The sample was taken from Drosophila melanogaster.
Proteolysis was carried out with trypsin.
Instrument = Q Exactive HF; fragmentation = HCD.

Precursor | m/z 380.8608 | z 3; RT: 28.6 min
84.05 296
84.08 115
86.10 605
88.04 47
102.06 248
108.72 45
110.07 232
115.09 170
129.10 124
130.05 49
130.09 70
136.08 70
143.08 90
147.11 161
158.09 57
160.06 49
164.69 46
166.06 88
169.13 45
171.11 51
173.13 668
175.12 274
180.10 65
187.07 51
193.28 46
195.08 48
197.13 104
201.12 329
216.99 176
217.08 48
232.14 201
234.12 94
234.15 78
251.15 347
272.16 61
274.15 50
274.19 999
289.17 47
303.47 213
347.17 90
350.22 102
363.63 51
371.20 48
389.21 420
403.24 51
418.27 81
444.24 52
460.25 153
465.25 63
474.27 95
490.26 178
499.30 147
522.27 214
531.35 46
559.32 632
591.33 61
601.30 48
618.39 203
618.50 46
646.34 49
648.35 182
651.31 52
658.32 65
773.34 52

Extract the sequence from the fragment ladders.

The precursor appears at m/z 380.8608 with charge 3+; its neutral mass is 1139.561 Da.

For the y series, read from the C-terminus and start from water plus a proton (19.018):
y1 175.12: +156.10 = R
y2 274.19: +99.07 = V
y3 389.21: +115.02 = D
y4 490.26: +101.05 = T
From the last y ion to the intact peptide (MH+): 650.31 = an unassigned stretch

b series, read from the N-terminus, beginning at a proton (1.007):
b2 251.15: +250.14 = possibly H + L/I (order not shown)
b3 350.22: +99.07 = V
b4 465.25: +115.03 = D
b5 522.27: +57.02 = G
b6 651.31: +129.04 = E

Reading, N- to C-terminus: {250.14}VDGETDVR (unresolved stretches are given as masses).

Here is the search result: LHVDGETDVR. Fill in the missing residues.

Gap 250.14 -> LH (250.143)
Total: 1139.557 Da calculated, 1139.561 Da from the precursor.

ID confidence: high
Peak labels: 84.05 imm(E-H2O), 86.10 imm(L/I), 88.04 imm(D), 102.06 imm(E), 110.07 imm(H), 158.09 y1-NH3, 175.12 y1, 251.15 b2, 274.19 y2, 350.22 b3, 371.20 y3-H2O, 389.21 y3, 465.25 b4, 490.26 y4, 522.27 b5, 601.30 y5-H2O, 651.31 b6, 658.32 y6-H2O, 773.34 y7-H2O